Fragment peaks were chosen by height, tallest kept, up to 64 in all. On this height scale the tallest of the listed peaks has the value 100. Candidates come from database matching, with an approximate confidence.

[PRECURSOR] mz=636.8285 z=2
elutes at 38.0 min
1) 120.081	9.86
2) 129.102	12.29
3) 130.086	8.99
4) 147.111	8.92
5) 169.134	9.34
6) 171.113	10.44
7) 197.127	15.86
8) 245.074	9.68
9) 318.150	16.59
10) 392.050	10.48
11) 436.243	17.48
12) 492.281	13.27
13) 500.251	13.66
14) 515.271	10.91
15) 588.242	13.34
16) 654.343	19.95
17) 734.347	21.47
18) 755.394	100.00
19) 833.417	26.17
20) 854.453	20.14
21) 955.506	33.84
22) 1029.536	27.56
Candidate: LGM[Oxidation]TVTAFTTSK (confident)
Molecular formula: C55H93N13O19S
Monoisotopic mass: 1271.6431 Da
Error: -0.5 ppm
Matched intensity: 63%
Backbone bonds with an ion: 7 of 11
Neutral mass: 1271.642 Da
Order taken from the database: L1-G2, A7-F8, T9-S11
Marked peaks: immonium F at 120.081; y1-H2O at 129.102; y1-NH3 at 130.086; y1 at 147.111; b2 at 171.113; b3 at 318.150; y4 at 436.243; b5-H2O at 500.251; y6 at 654.343; y7 at 755.394; y8 at 854.453; y9 at 955.506

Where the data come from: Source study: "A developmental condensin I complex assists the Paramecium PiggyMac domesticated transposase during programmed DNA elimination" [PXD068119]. Species: Paramecium tetraurelia. Proteins were proteolysed with trypsin. The instrument in this experiment was timsTOF Pro 2.